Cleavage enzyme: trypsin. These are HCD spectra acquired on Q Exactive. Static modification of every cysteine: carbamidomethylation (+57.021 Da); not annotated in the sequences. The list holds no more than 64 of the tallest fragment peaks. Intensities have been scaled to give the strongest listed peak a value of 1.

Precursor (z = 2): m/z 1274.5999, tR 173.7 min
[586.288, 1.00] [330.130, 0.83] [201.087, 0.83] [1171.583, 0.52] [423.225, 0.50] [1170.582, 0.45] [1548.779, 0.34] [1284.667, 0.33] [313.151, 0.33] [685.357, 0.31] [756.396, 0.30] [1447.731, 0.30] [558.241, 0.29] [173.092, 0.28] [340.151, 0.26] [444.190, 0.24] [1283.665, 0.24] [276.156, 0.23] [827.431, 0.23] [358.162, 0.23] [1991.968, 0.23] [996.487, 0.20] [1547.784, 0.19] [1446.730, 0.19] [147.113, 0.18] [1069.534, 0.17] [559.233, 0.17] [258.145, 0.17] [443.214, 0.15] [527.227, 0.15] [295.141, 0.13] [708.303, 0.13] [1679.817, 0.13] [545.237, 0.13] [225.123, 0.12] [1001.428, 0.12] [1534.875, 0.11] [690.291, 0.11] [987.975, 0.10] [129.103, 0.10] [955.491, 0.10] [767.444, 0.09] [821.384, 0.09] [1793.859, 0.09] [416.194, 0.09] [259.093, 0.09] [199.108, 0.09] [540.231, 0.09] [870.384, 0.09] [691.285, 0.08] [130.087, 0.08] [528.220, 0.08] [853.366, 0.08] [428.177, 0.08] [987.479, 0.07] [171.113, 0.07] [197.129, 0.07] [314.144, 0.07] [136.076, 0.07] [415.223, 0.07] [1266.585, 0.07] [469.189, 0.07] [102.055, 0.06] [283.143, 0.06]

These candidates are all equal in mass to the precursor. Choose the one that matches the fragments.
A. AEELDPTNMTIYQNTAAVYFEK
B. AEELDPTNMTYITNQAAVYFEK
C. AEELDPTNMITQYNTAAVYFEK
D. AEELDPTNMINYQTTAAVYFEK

B, i.e. AEELDPTNMTYITNQAAVYFEK.

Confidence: 0.99
Annotated peaks:
| m/z | ion |
|---|---|
| 147.113 | y1 +K |
| 276.156 | y2 +E |
| 423.225 | y3 +F |
| 586.288 | y4 +Y |
| 685.357 | y5 +V |
| 756.396 | y6 +A |
| 827.431 | y7 +A |
| 955.491 | y8 +Q |
| 1069.534 | y9 +N |
| 1170.582 | y10 +T |
| 1283.665 | y11 +I |
| 1446.730 | y12 +Y |
| 1547.784 | y13 +T |
| 201.087 | b2 +AE |
| 330.130 | b3 +E |
| 443.214 | b4 +L |
| 558.241 | b5 +D |
| 870.384 | b8 +PTN |
| 1001.428 | b9 +M |
| 129.103 | y1-H2O |
| 130.087 | y1-NH3 |
| 258.145 | y2-H2O |
| 987.479 | y17-NH3^2+ |
| 540.231 | b5-H2O |
| 853.366 | b8-NH3 |
| 173.092 | a2 |
| 415.223 | a4 |
| 171.113 | int AV |
| 199.108 | int PT |
| 259.093 | int EE |
| 295.141 | int PTN-H2O |
| 313.151 | int PTN |
| 314.144 | int NQA |
| 340.151 | int ELD-H2O |
| 358.162 | int ELD |
| 428.177 | int DPTN |
| 444.190 | int PTNM |
| 545.237 | int PTNMT |
| 708.303 | int PTNMTY |
| 102.055 | immonium E |
| 136.076 | immonium Y |
| 987.975 | y17-NH3^2+ isotope |
| 1171.583 | y10 isotope |
| 1284.667 | y11 isotope |
| 1447.731 | y12 isotope |
| 1548.779 | y13 isotope |